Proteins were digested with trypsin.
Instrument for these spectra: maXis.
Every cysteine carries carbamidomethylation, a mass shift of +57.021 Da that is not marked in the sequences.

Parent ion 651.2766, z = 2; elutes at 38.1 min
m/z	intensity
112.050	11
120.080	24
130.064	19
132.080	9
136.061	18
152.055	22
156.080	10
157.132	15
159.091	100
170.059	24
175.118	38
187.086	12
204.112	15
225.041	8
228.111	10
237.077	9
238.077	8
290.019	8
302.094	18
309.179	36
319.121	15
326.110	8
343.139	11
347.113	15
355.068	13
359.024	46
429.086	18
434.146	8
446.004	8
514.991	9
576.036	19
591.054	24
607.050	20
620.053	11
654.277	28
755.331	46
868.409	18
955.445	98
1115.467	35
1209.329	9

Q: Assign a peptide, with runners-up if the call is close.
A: WCSLTSNYDR [99%]

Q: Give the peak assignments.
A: 159.091 [W immonium] | 175.118 [y1] | 319.121 [a2] | 347.113 [b2] | 434.146 [b3] | 654.277 [y5] | 755.331 [y6] | 868.409 [y7] | 955.445 [y8] | 1115.467 [y9]

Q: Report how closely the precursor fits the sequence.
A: The calculated m/z is 651.2826, so the error is -9.2 ppm.

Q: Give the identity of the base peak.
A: That's W immonium at m/z 159.091, in other words the immonium ion of tryptophan.

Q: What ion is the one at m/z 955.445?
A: It is y8 at m/z 955.445: the last 8 residues (SLTSNYDR), charge 1+.